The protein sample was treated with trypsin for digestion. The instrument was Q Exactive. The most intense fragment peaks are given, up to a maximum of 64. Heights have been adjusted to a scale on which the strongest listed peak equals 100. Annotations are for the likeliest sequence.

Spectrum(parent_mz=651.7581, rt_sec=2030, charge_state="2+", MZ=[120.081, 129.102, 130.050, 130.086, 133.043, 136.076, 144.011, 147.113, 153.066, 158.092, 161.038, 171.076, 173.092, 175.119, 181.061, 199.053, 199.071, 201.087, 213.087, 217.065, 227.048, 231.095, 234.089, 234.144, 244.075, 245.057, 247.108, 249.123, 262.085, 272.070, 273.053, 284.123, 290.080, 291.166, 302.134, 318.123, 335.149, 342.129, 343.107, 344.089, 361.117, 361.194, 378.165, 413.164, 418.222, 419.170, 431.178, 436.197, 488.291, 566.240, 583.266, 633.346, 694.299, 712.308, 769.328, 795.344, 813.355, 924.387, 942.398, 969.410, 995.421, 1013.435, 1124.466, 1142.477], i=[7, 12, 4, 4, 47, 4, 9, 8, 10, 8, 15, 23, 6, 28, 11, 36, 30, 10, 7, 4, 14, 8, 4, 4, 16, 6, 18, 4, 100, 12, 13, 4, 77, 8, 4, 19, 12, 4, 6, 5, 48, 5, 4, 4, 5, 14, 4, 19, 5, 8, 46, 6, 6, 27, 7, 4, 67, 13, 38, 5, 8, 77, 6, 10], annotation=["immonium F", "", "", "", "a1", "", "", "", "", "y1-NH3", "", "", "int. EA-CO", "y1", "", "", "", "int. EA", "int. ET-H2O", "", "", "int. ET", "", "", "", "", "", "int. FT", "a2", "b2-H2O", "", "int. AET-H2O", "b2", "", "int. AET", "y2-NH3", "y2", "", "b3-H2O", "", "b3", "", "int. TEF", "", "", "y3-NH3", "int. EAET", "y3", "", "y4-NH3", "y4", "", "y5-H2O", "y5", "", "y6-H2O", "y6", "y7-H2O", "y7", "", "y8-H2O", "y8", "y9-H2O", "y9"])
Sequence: C(+57.02)EAETEFTC(+57.02)R [almost certain]
Chemical formula: C51H79N15O21S2
Calculated mass: 1301.5016 Da
Intensity explained: 72%
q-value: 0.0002
Observed mass: 1301.502 Da